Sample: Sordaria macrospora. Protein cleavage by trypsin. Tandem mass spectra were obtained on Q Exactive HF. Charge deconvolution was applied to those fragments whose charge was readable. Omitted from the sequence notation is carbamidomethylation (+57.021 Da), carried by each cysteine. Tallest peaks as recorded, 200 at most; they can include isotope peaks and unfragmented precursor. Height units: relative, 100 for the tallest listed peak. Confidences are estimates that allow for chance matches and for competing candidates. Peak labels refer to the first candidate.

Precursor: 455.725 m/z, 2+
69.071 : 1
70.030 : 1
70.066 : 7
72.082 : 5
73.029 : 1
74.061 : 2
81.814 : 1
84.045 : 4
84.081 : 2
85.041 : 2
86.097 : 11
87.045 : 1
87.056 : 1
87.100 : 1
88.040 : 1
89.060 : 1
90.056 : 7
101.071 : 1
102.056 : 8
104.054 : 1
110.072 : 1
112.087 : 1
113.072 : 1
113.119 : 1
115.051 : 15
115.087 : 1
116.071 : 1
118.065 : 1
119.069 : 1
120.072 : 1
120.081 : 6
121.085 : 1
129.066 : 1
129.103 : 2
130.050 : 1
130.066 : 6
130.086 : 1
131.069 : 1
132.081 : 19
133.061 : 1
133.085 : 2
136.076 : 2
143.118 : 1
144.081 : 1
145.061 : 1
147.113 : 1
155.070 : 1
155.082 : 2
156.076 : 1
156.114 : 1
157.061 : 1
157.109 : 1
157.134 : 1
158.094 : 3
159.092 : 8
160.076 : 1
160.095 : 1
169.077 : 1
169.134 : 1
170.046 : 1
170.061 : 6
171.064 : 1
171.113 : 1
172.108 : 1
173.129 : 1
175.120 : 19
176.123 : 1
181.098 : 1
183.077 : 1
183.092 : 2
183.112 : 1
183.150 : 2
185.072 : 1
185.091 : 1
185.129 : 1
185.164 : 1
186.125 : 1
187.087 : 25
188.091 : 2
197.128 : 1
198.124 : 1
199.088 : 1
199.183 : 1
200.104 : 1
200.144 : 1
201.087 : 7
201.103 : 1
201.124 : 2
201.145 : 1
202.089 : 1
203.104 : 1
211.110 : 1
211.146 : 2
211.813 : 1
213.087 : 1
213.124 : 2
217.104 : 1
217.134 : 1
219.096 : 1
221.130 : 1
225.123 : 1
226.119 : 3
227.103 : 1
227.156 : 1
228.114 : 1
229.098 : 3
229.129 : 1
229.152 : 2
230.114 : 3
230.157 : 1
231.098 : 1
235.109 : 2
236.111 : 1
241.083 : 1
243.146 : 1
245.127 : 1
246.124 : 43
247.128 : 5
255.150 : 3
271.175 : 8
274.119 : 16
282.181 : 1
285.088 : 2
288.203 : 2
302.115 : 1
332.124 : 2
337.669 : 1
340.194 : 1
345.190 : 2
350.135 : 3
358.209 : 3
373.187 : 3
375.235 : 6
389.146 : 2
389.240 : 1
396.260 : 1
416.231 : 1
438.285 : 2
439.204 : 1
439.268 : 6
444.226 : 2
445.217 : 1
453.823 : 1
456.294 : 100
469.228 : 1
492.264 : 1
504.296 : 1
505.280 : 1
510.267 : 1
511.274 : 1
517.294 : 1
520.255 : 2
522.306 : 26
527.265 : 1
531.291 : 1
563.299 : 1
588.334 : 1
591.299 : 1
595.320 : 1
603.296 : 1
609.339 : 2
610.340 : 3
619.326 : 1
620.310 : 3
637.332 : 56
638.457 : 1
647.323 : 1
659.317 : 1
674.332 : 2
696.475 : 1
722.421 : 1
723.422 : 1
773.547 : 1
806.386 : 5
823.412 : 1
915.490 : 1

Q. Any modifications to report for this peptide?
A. No reportable modification.

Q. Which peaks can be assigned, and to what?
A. 86.097: Imm-L/I, 87.100: Imm-L/I isotope, 88.040: Imm-D, 112.087: Imm-R-NH3, 120.081: Imm-F, 121.085: Imm-F isotope, 157.109: y1-H2O, 158.094: y1-NH3, 159.092: Imm-W, 160.095: Imm-W isotope, 173.129: internal SL-CO, 175.120: y1, 176.123: y1 isotope, 183.112: internal SL-H2O, 201.124: internal SL, 235.109: internal FS, 236.111: internal FS isotope, 246.124: a2, 247.128: a2 isotope, 271.175: y2-NH3, 274.119: b2, 288.203: y2, 302.115: internal WD, 332.124: internal DFS-H2O, 350.135: internal DFS, 358.209: y3-NH3, 375.235: y3, 389.146: b3, 504.296: y4-H2O, 505.280: y4-NH3, 522.306: y4, 619.326: y5-H2O, 620.310: y5-NH3, 637.332: y5, 806.386: y6-NH3, 823.412: y6

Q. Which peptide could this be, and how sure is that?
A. SWDFSLR
Confidence: almost certain, 99%
Could also be: nothing close

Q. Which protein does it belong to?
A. Biotin carboxylase (SMACR_09567, A0A8S8ZG96), residues 1126 to 1132.

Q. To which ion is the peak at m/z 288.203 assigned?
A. mz=288.203; ion=y2; description=the last 2 residues (LR), charge 1+

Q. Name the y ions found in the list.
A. y1, y2, y3, y4, y5 and y6.